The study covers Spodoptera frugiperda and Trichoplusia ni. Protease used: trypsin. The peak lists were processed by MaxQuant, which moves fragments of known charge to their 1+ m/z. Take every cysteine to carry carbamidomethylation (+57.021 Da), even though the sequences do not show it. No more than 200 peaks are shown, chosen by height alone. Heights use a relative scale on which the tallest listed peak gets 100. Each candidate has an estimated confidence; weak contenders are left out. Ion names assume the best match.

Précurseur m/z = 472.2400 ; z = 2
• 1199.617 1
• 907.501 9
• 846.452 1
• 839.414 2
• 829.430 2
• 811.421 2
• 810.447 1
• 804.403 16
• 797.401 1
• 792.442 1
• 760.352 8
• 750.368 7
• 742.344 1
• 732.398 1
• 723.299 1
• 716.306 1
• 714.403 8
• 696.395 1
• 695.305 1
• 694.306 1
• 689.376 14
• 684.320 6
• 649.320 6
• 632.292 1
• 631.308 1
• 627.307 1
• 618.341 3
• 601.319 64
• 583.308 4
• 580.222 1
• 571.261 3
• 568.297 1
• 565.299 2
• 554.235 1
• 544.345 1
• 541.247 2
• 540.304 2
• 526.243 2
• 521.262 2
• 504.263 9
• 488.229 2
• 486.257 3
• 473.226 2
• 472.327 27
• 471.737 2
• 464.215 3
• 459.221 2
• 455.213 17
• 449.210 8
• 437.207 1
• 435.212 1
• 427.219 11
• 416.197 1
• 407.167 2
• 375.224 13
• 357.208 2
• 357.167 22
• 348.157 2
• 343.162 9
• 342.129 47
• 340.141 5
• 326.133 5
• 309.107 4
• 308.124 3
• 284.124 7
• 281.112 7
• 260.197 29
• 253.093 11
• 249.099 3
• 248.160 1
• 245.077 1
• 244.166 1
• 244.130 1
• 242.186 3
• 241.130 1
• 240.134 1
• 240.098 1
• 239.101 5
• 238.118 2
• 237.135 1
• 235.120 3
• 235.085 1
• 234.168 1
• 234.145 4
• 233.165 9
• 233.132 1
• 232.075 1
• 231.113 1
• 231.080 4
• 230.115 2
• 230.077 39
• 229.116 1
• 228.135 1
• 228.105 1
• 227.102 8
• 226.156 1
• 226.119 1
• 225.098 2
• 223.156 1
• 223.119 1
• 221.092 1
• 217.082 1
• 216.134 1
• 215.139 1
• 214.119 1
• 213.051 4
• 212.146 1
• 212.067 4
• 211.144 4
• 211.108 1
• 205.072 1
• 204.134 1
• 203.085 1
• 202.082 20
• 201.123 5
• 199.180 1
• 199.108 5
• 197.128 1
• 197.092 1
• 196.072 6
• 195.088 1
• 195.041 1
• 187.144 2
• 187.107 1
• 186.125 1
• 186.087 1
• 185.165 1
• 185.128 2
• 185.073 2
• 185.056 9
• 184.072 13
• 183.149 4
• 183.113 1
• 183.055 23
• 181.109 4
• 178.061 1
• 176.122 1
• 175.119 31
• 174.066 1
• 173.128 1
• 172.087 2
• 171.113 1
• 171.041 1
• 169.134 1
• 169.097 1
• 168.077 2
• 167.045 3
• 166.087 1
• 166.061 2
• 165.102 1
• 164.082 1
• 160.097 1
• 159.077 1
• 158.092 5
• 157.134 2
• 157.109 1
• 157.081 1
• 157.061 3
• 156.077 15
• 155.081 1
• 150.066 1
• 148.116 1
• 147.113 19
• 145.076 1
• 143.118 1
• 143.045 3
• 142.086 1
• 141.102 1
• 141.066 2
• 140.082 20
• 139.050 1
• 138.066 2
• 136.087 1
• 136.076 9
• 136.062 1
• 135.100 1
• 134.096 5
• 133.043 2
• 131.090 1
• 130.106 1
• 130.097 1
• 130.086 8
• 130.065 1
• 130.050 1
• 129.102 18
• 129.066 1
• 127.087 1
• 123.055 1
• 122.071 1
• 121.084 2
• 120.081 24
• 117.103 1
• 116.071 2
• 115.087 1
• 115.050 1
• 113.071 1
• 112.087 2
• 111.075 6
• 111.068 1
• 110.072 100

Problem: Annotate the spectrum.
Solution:
mz,ion
147.113,y1
260.197,y2
375.224,y3
504.263,y4
601.319,y5
714.403,y6
829.430,y7
230.077,b2
343.162,b3
129.102,y1-H2O
130.086,y1-NH3
242.186,y2-H2O
486.257,y4-H2O
583.308,y5-H2O
696.395,y6-H2O
811.421,y7-H2O
212.067,b2-H2O
213.051,b2-NH3
326.133,b3-NH3
202.082,a2
342.129,int(PED)
455.213,int(DLPE)
131.090,y1-NH3 isotope
148.116,y1 isotope
203.085,a2 isotope
231.080,b2 isotope

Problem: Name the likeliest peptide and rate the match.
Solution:
- NDLPEDLK [0.99]

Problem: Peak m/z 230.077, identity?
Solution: Ion b2 is the peak at m/z 230.077: the first 2 residues (ND), charge 1+.

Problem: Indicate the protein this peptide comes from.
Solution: SFRICE_000150 (LOC126911444, A0A2H1W8Q8, Spodoptera frugiperda), residues 68 to 75; it is shared, with other genes numbering 1.

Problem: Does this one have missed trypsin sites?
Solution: Zero missed sites.

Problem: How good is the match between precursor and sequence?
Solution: The m/z should be 472.2402 in theory, so the error is -0.4 ppm.